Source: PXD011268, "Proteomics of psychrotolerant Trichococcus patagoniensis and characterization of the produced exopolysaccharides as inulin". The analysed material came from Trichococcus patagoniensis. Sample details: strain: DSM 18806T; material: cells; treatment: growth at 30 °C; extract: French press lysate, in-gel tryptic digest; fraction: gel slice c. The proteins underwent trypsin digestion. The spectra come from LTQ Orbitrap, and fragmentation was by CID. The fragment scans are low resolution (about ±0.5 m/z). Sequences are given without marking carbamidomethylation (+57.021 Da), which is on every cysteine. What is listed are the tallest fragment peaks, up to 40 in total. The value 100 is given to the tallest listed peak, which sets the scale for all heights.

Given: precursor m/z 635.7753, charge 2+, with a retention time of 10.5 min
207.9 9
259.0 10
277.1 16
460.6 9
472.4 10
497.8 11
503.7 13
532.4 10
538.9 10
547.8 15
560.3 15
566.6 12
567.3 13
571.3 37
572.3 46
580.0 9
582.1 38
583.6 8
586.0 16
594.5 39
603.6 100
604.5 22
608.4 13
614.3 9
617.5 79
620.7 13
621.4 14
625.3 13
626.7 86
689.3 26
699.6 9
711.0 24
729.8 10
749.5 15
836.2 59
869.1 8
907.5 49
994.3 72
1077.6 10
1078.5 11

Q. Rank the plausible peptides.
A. M[Oxidation]ESAM[Oxidation]EGTNIR [secure]

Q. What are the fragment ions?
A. b(2)-H2O 259.0, b(2) 277.1, y(9)++ 497.8, y(5) 560.3, b(5) 582.1, precursor-H2O++ 626.7, y(6) 689.3, b(6) 711.0, y(7) 836.2, b(8) 869.1, y(8) 907.5, y(9) 994.3, b(10)-H2O 1078.5

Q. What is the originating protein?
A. NADP-dependent 3-hydroxy acid dehydrogenase YdfG (C8U37_11238, A0A2T5IIW0), residues 170 to 180.

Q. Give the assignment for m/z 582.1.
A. m/z 582.1 is b(5): the first 5 residues (MESAM), charge 1+.